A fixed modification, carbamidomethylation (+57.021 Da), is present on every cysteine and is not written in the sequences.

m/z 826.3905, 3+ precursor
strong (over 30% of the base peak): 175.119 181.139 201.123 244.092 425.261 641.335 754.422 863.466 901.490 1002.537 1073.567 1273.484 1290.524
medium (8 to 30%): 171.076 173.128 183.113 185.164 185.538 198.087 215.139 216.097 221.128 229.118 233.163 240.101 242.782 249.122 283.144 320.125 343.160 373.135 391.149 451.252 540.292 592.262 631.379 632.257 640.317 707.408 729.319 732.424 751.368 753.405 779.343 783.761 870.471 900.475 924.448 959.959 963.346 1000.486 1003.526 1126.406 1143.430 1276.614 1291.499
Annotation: 175.12 = y1, 215.14 = IT internal, 221.13 = TF-CO internal, 240.10 = b2-H2O, 249.12 = TF internal, 425.26 = y3, 451.25 = y7++, 540.29 = y4, 641.34 = y5, 754.42 = y6, 779.34 = b13-H2O++, 901.49 = y7, 963.35 = b8-NH3, 1002.54 = y8, 1073.57 = y9, 1126.41 = b9-NH3, 1143.43 = b9, 1273.48 = b10-NH3, 1290.52 = b10
Putative peptide: QEGYDHSYYFIATFITDHIR with an M+1 precursor, strong
Theoretical neutral mass: 2475.1495 Da
Backbone bonds with an ion: 10 of 19
Protein: S-formylglutathione hydrolase (ESD, P10768)
Observed mass: 2476.150 Da (M+1 peak)

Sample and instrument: This sample is of Homo sapiens origin. Experimental condition: strain: HCA2-hTert; material: primary fibroblasts; genotype: wild type; treatment: heavy SILAC labeling (13C6 Arg, 13C6 Lys); time: 4 days of labeling; medium: SILAC MEM with 15% dialyzed FBS; setting: confluent quiescent culture; fraction: 6. For these spectra the fragmentation method was HCD.